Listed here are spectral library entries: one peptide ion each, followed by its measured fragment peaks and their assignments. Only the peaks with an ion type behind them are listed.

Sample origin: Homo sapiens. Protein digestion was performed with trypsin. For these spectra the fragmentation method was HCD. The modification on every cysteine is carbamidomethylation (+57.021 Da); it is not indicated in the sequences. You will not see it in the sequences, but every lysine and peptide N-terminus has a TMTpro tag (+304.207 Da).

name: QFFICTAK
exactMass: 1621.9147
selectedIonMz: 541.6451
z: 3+
peak_mz: [120.081,305.215,405.280,433.274,451.320,522.357,552.346,580.341,605.392,623.404,699.414,727.409,783.433,812.498,840.493]
relInt: [100.0,8.9,3.2,40.5,40.7,28.0,11.4,69.6,1.6,20.1,16.5,52.1,8.9,3.5,8.9]
ann: ["imm F","whole tag","a1","b1","y1","y2","a2","b2","y3-H2O","y3","a3","b3","y4","a4","b4"]
Chance of being right: 99%